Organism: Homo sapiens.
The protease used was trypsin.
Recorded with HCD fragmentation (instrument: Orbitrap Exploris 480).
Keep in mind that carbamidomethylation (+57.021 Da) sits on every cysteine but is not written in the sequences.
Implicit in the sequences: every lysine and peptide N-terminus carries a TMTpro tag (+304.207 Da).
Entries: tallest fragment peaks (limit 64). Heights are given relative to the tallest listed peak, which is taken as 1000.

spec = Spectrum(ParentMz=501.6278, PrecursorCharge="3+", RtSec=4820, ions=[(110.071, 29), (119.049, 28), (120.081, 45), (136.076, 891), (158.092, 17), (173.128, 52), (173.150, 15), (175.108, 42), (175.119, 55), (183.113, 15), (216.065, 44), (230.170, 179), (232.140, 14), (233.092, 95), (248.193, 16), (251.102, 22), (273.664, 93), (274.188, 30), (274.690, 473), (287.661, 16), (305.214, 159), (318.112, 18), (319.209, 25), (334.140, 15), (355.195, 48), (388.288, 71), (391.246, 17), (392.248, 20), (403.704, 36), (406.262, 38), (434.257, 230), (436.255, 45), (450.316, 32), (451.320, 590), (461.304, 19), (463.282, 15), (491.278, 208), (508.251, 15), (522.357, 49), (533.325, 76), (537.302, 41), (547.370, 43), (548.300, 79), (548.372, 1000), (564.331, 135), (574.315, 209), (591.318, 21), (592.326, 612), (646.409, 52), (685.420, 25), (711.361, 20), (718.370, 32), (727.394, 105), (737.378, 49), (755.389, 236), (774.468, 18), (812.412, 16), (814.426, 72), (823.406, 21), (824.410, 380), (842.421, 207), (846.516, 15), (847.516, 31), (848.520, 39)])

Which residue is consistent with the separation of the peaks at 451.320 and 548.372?
Gap 97.052: proline (P), residue mass 97.053.

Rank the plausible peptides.
* EGTYSLPK (secure, 99%)

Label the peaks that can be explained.
451.320 (y1 +K), 548.372 (y2 +P), 274.690 (y2^2), 434.257 (b1 +E), 491.278 (b2 +G), 592.326 (b3 +T), 755.389 (b4 +Y), 842.421 (b5 +S), 574.315 (b3-H2O), 737.378 (b4-H2O), 824.410 (b5-H2O), 406.262 (a1), 463.282 (a2), 564.331 (a3), 727.394 (a4), 814.426 (a5), 233.092 (YS-H2O internal), 251.102 (YS internal), 136.076 (imm Y), 305.214 (tag ion)